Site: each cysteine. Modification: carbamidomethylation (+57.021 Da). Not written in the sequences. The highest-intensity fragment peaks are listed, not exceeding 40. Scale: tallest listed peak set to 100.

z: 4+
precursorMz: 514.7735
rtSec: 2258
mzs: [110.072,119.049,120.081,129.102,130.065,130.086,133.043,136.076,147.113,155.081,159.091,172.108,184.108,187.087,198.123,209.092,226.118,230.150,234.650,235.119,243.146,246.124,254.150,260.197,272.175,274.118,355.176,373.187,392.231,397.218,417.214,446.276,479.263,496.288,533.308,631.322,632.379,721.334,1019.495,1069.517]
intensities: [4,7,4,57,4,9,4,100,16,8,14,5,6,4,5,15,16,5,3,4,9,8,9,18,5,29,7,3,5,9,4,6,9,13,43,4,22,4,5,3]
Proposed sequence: NKPGVYTKVCNYVSWIK - 99%
Modifications: only the fixed ones
Chemical formula: C95H146N24O25S
Mass error: +1.8 ppm
Measured neutral mass: 2055.065 Da
Peak annotations: {"Y immonium": 136.076, "y1-H2O": 129.102, "y4": 533.308, "int SW": 274.118, "y5": 632.379, "y2": 260.197, "b2-NH3": 226.118, "y1": 147.113, "W immonium": 159.091, "b5": 496.288, "int PGV": 254.150, "b2": 243.146, "y1-NH3": 130.086, "b4": 397.218, "b5-NH3": 479.263, "int SW-CO": 246.124, "int PG": 155.081, "int VSW-H2O": 355.176, "y3": 446.276, "int TK": 230.150, "b11 2+": 631.322, "C(cam) immonium": 133.043, "int PGVY": 417.214, "y8": 1069.517, "int VSW": 373.187}

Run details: Sample from Homo sapiens. Sample conditions: treatment: untreated. Digestion: trypsin. Measured on Orbitrap Exploris 240 (HCD).